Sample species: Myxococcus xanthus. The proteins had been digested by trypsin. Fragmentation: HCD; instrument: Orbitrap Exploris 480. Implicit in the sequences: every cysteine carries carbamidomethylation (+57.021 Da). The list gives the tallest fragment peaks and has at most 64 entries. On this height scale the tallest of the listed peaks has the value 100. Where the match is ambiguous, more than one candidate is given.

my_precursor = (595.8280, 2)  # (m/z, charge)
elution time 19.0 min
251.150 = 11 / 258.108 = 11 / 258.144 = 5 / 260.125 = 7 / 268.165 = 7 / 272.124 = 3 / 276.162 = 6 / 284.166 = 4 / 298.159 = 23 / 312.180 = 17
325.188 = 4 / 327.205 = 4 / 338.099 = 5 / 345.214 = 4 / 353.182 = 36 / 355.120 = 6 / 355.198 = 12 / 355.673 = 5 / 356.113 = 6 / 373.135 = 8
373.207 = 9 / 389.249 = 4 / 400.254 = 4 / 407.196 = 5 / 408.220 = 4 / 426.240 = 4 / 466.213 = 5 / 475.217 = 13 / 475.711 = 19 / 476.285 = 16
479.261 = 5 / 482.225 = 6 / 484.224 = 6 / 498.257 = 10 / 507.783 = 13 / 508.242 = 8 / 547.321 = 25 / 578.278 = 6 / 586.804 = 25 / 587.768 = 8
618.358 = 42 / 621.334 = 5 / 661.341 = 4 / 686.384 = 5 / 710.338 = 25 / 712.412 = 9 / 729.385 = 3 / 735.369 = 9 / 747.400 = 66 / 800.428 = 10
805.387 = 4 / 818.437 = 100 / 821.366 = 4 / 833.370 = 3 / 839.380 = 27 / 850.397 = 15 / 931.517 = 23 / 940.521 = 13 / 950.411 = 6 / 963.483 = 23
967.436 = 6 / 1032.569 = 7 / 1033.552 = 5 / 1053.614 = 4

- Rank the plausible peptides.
  1) ASTLAEAASLTR (very likely)

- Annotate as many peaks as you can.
  y3 389.249; y4 476.285; y5 547.321; y6 618.358; y7 747.400; y8 818.437; y9 931.517; y10 1032.569; b3 260.125; b4 373.207; y7-H2O 729.385; y8-H2O 800.428; y10-H2O++ 507.783; b4-H2O 355.198; b5-H2O 426.240; a4 345.214; int(AEA) 272.124

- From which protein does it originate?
  Pyruvate carboxylase (pyc, Q1D5L2), residues 903 to 914.